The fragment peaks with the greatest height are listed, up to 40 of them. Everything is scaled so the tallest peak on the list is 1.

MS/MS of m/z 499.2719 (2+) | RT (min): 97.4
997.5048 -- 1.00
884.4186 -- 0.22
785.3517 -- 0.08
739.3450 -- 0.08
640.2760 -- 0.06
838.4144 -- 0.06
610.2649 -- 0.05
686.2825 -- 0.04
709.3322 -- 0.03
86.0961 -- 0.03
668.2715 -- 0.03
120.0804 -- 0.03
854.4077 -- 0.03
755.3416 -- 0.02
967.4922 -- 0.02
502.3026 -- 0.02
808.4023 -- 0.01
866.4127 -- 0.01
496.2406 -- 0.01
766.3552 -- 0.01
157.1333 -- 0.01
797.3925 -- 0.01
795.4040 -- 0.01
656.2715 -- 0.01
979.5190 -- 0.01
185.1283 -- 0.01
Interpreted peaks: 496.2406 = y4+, 185.1283 = b2+, 502.3026 = b5+, 795.4040 = y7-H2O+, 157.1333 = a2+, 86.0961 = imm L/I, 120.0804 = imm F
Best match: ALFAVFQTT
Assignment confidence: probable, 90%
Lower-ranked matches: n/a
Mods: none
Chemical formula: C48H72N10O13
Explained intensity: 6%
Bond coverage: 2 of 8
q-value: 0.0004
Source protein: Oncostatin-M-specific receptor subunit beta (OSMR, Q99650)
Protein positions: 2-10
Species: Homo sapiens
Measured neutral mass: 996.529 Da
Stretches of unproven order: A1-L2, F3-V5, F6-T9

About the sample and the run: The sample was obtained from Homo sapiens. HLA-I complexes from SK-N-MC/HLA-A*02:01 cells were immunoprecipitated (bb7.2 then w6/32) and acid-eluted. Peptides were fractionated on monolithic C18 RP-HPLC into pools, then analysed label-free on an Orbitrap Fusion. Recorded for this sample: run type: fraction series; strain: SK-N-MC expressing HLA-A*02:01; material: cells; health: Ewing sarcoma; treatment: untreated; extract: HLA class I peptides (bb7.2 immunoprecipitation); fraction: 2. Digestion protocol: none (no protease). The peptides were measured on Orbitrap Fusion.